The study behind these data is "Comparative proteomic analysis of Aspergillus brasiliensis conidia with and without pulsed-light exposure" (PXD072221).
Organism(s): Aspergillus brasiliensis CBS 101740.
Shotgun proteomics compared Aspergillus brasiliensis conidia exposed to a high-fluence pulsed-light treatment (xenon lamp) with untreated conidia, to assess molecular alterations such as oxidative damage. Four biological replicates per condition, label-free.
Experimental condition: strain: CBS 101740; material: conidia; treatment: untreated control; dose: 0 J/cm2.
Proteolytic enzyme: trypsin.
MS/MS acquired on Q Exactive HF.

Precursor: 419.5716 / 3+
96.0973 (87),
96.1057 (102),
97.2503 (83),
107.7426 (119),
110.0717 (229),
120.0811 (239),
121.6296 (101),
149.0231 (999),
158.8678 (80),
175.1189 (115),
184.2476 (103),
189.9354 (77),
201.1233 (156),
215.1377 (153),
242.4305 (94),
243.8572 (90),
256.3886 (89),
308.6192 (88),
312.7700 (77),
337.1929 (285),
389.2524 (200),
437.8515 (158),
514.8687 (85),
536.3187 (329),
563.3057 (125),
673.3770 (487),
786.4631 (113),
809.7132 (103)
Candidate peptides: {"LEDLIHFTLR": "confident"}
Modifications: none; Elemental formula: C58H93N15O16; Theoretical neutral mass: 1255.6925 Da; Share of listed intensity explained: 46%; Bonds covered: 5 of 9; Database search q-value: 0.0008; From protein: mitochondrial processing peptidase (ASPBRDRAFT_52481, A0A1L9URW4); Residues: 679-688; Organism: Aspergillus brasiliensis; Observed mass: 1255.693 Da; Order taken from the database: L1-L4, T8-L9
Interpreted peaks:
y1+: 175.1189
y3+: 389.2524
y4+: 536.3187
y5+: 673.3770
y5++: 337.1929
y6+: 786.4631
y9-H2O++: 563.3057
a2+: 215.1377
imm H: 110.0717
imm F: 120.0811